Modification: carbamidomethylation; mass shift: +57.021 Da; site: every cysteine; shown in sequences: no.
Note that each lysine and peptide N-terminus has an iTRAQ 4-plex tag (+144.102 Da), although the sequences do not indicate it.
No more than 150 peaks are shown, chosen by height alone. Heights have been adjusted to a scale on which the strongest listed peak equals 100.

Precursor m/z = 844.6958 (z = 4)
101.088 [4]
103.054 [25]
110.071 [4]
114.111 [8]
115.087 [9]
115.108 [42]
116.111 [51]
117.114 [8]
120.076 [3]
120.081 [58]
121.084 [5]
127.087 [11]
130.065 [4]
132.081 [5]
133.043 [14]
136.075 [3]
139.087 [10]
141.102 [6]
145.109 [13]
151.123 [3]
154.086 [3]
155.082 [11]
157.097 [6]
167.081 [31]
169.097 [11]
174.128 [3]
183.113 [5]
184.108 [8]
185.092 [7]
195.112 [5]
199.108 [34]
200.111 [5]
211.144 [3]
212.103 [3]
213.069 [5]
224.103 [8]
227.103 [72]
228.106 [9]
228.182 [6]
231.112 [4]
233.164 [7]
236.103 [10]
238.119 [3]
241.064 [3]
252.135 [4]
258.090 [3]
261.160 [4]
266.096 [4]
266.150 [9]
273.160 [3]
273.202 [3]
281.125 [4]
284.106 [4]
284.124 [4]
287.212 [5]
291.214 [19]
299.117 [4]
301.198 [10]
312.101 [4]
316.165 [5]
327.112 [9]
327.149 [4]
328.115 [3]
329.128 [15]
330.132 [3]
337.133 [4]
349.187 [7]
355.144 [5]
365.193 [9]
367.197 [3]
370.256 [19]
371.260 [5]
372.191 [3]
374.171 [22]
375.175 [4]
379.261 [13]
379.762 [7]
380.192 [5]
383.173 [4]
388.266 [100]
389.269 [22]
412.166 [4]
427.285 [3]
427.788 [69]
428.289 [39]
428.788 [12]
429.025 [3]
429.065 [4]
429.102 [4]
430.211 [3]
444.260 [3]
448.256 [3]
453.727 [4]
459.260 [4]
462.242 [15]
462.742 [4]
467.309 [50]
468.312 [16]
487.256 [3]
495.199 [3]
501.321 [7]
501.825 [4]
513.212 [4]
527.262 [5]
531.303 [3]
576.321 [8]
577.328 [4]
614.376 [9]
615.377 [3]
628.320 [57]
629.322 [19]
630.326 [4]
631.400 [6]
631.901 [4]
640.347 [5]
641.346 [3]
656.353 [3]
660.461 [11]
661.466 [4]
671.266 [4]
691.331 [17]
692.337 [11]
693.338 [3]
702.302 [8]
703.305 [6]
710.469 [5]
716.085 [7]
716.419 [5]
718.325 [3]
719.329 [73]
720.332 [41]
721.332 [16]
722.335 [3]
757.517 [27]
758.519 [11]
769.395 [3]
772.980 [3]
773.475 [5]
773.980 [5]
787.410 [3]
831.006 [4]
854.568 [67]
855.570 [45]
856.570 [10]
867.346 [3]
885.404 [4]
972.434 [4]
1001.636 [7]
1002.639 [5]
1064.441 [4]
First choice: YGPPCPSCPAPEFLGGPSVFLFPPKPK, probability 0.90
Modifications: only the fixed ones | Monoisotopic mass: 3374.7561 Da | Explained intensity: 75% | Backbone bonds with an ion: 11 of 26 | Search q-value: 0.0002 | Precursor neutral mass: 3374.754 Da
Assigned peaks:
- tag reporter, 114.111
- tag reporter, 115.108
- tag reporter, 116.111
- tag reporter, 117.114
- imm(F), 120.081
- imm(F) 13C, 121.084
- internal GP-CO, 127.087
- imm(C(cam)), 133.043
- imm(Y), 136.075
- internal PA-CO, 141.102
- tag ion, 145.109
- internal GP, 155.082
- internal PS-CO, 157.097
- internal PS-H2O, 167.081
- internal PA, 169.097
- internal PS, 185.092
- internal PP, 195.112
- internal PE-CO, 199.108
- internal PE-CO 13C, 200.111
- internal GGP, 212.103
- internal PE, 227.103
- internal PE 13C, 228.106
- internal FL-CO, 233.164
- internal GPP, 252.135
- internal PC, 258.090
- internal FL, 261.160
- internal PAP, 266.150
- y1-H2O, 273.202
- y1, 291.214
- internal CPA, 329.128
- internal CPA 13C, 330.132
- internal PPC, 355.144
- b2, 365.193
- y2-H2O, 370.256
- y2-H2O 13C, 371.260
- internal PEF, 374.171
- internal PEF 13C, 375.175
- y4^2+, 379.261
- y4^2+ 13C, 379.762
- y2, 388.266
- y2 13C, 389.269
- internal GPPC, 412.166
- y5^2+, 427.788
- y5^2+ 13C, 428.289
- y5^2+ 13C2, 428.788
- b3, 462.242
- internal PPK, 467.309
- internal PPK 13C, 468.312
- internal PEFL, 487.256
- y6^2+, 501.321
- y6^2+ 13C, 501.825
- internal PSCPA, 513.212
- internal FPPK, 614.376
- internal FPPK 13C, 615.377
- y8^2+, 631.400
- y8^2+ 13C, 631.901
- y3, 660.461
- y3 13C, 661.466
- a5, 691.331
- a5 13C, 692.337
- a5 13C2, 693.338
- b5, 719.329
- b5 13C, 720.332
- b5 13C2, 721.332
- b5 13C3, 722.335
- y4, 757.517
- y4 13C, 758.519
- y11^2+, 772.980
- y11^2+ 13C, 773.475
- y11^2+ 13C2, 773.980
- y5, 854.568
- y5 13C, 855.570
- y5 13C2, 856.570
- b7-H2O, 885.404
- y6, 1001.636
- y6 13C, 1002.639

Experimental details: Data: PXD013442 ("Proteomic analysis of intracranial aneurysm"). The sample is from Homo sapiens. Sample details: material: brain vessel tissue; groups in itraq mix: control and three intracranial aneurysm subgroups (pooled). The peptides come from proteins digested with trypsin. MS2 spectra: HCD, acquired on LTQ Orbitrap.